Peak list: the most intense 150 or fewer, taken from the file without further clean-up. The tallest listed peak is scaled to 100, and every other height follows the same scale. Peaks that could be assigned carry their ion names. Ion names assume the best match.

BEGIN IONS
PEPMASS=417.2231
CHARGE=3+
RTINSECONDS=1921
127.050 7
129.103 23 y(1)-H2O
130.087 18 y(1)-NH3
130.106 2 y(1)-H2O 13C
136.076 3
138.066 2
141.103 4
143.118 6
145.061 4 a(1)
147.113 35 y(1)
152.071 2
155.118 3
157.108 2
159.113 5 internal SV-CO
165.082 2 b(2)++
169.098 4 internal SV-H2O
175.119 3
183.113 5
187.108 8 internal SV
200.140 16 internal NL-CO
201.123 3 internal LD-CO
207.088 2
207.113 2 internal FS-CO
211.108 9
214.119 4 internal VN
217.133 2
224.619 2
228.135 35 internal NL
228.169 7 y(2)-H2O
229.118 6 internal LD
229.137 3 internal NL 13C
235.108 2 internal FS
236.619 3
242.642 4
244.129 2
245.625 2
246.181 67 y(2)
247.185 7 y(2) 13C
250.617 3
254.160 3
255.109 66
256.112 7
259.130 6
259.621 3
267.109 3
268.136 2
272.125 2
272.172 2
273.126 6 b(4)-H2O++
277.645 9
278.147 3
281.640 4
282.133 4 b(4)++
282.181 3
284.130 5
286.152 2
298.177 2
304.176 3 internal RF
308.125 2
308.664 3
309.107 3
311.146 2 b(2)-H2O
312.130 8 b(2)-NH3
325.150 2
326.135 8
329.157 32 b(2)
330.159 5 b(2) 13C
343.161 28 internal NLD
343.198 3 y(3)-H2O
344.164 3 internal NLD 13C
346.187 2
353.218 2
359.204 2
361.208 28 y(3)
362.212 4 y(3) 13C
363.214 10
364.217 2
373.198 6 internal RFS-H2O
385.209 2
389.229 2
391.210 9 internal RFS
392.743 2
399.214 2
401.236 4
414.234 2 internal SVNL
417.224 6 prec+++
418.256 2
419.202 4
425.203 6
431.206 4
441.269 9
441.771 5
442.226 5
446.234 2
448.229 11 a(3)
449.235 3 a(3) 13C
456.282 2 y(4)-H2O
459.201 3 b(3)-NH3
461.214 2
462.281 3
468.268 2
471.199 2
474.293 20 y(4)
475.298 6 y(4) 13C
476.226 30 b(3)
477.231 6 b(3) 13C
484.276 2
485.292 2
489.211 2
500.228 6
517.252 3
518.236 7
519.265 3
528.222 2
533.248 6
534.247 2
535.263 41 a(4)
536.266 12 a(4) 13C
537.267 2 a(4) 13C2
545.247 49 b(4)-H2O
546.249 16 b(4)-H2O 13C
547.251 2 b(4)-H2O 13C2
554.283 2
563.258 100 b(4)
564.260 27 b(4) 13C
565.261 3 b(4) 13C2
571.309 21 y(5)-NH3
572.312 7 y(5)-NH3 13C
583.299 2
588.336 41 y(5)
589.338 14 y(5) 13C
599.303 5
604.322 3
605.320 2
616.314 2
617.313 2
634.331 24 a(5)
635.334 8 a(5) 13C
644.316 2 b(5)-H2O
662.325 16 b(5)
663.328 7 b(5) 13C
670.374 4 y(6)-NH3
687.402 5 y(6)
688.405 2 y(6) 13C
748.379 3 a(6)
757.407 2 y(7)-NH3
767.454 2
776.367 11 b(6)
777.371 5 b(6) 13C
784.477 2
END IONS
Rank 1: (cam)-DRFSVNLDVK
Conf.: more likely than not

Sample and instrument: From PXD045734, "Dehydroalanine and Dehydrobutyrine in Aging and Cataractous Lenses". The analysed material came from Homo sapiens. Experimental condition: material: lens fiber cells; extract: urea-insoluble fraction. Digestion: trypsin. Fragmentation by HCD; spectra measured on Q Exactive.